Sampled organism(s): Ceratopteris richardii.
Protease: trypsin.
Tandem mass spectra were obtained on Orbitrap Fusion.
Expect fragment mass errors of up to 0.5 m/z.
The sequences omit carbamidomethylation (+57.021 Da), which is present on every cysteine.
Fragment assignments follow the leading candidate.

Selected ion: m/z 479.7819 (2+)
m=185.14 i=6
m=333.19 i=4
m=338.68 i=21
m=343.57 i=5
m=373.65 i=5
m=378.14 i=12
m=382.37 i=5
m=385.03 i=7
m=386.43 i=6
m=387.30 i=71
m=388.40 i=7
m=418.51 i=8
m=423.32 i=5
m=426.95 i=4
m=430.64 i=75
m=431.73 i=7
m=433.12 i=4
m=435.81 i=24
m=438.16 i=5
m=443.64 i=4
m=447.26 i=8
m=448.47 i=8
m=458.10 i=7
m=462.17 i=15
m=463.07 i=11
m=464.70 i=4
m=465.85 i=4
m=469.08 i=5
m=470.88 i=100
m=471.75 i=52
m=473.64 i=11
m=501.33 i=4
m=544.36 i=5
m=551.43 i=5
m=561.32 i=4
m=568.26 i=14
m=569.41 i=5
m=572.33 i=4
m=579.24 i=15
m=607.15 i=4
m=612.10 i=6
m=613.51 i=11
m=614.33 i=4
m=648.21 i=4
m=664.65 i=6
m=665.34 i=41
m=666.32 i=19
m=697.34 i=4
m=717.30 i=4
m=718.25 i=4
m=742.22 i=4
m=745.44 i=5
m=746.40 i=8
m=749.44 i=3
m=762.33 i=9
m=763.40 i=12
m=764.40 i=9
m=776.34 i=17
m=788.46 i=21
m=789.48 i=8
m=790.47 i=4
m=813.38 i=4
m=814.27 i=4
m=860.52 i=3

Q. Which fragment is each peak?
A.
501.33	y5
572.33	y6 +A
788.46	y8 +SE
430.64	y9++ +A
387.30	b4
458.10	b5 +A
470.88	precursor-H2O++
789.48	y8 13C

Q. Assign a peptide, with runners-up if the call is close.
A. VASEAIAAVK
Confidence in the match: 85%
Not ruled out: something else (confidence 15%)

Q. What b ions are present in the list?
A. b4 and b5.

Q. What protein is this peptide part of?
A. methionine--tRNA ligase (KP509_28G028400, A0A8T2RAQ7), residues 478 to 487.

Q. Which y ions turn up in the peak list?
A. y5, y6, y8 and y9.